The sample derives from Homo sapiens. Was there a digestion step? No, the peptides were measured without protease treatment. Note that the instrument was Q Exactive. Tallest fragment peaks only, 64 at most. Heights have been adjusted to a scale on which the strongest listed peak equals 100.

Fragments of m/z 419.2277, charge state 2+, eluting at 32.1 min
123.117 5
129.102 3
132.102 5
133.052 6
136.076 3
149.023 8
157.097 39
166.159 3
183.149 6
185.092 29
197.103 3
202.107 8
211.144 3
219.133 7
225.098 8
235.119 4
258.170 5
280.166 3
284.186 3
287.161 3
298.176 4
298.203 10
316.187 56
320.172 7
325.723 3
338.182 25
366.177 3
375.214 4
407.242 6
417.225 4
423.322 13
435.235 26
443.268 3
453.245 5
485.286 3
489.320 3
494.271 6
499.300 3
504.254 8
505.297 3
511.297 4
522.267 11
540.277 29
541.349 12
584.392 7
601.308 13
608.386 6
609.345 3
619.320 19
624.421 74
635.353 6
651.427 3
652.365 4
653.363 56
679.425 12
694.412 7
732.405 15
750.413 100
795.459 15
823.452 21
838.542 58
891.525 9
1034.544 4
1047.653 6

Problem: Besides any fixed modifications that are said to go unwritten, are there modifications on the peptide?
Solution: No, none to report.

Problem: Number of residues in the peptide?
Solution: Length: 8 residues.

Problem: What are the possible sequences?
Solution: SPLSHPSL
Estimated probability: 99%

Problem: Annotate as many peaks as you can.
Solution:
  750.413 y7
  316.187 y3
  653.363 y6
  157.097 a2
  185.092 b2
  540.277 y5
  435.235 y4-H2O
  338.182 int LSH
  619.320 b6
  732.405 y7-H2O
  601.308 b6-H2O
  522.267 b5
  504.254 b5-H2O
  225.098 int SH
  320.172 int LSH-H2O
  219.133 y2
  183.149 int PL-CO
  494.271 a5
  635.353 y6-H2O
  453.245 y4
  132.102 y1
  235.119 int HP
  298.176 b3
  280.166 b3-H2O
  211.144 int PL
  197.103 int SH-CO